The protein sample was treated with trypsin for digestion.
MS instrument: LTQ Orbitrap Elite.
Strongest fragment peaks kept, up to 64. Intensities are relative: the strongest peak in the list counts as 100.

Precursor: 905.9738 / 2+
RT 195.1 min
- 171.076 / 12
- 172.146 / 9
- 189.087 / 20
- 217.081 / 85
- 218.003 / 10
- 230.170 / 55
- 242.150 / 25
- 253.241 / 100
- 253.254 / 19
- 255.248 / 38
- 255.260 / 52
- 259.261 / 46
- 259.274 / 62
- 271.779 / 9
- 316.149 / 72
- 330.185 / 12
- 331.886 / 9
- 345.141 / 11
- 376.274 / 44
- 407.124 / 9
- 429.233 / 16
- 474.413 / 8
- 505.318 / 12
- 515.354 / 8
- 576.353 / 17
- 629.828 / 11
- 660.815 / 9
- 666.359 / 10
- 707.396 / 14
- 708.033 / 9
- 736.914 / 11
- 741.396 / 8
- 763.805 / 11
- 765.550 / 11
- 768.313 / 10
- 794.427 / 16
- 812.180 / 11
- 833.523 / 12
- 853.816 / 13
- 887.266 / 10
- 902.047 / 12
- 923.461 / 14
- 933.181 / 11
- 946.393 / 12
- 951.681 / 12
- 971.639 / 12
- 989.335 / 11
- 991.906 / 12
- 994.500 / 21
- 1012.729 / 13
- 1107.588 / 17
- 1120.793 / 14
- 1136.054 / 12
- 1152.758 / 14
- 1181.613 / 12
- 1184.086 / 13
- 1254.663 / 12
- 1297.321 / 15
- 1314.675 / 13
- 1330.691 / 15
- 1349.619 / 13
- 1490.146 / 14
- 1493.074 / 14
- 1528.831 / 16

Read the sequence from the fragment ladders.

The 2+ precursor ion, m/z 905.9738, has neutral mass 1809.933 Da.

The y series goes from the C-terminus, and its starting value is water plus a proton (19.018):
y1 376.274: +357.256 = K(+229.16)
y2 505.318: +129.044 = E
y3 576.353: +71.035 = A
y4 707.396: +131.043 = M
y5 794.427: +87.031 = S
y6 923.461: +129.034 = E
y7 994.500: +71.039 = A
y8 1107.588: +113.088 = L/I
y9 1254.663: +147.075 = F
Final y -> MH+: 556.28 = a gap (residues unknown)

b series, N-terminal end first, starting from the mass of a proton (1.007):
b2 217.081: +216.074 = a gap that fits D + T, or E + S (order open)
b3 316.149: +99.068 = V
b4 429.233: +113.084 = L/I

Across the two ladders, b 429.233 to the complement of y 1254.663: 128.05 = Q

The steps fix <gap 216.074>VLQFLAESMAEK(+229.16), where a mass stands for residues that they leave open. Leu and Ile weigh the same, so both are written L.

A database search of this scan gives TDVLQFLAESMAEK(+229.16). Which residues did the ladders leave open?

216.074 Da is TD, whose residues add up to 216.075.
The peptide's calculated mass is 1809.939 Da.

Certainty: near certain, 99%
What each peak is: {"a2": 189.09, "b2": 217.08, "tag ion": 230.17, "b3": 316.15, "y1": 376.27, "b4": 429.23, "y2": 505.32, "y3": 576.35, "y4": 707.40, "y5": 794.43, "y6": 923.46, "y7": 994.50, "y8": 1107.59, "y9": 1254.66}